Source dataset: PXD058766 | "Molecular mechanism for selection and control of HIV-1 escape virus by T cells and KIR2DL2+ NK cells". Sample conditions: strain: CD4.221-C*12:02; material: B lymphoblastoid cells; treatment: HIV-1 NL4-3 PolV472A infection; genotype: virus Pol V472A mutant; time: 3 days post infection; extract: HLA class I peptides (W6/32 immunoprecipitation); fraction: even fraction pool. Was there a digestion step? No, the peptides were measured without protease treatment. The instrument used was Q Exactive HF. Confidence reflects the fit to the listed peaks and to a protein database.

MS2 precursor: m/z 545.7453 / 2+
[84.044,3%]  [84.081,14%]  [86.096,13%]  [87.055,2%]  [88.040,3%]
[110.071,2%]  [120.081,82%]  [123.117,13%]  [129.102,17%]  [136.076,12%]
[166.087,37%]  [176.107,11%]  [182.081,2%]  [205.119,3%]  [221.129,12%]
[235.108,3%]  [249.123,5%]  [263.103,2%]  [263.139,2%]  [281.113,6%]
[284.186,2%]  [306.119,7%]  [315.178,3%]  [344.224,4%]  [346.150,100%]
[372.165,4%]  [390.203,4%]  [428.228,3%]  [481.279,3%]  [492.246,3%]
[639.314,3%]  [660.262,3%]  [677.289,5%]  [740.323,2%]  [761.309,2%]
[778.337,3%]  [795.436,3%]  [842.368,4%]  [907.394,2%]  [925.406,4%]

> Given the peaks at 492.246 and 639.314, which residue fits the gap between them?
Observed 147.068, residue mass 147.068, matched to phenylalanine (F).

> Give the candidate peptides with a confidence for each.
1. FTKDFNGDF (0.99)

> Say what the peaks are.
120.081 is imm. F; 166.087 is y1; 84.081 is imm. K-NH3; 221.129 is a2; 281.113 is y2; 249.123 is b2; 842.368 is y7; 925.406 is b8; 492.246 is b4; 88.040 is imm. D; 639.314 is b5; 263.103 is y2-H2O; 907.394 is b8-H2O; 87.055 is imm. N

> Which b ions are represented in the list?
b2, b4, b5 and b8.

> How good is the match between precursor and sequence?
Theory gives m/z 545.7456; the error is then -0.6 ppm.

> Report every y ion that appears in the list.
y1, y2 and y7.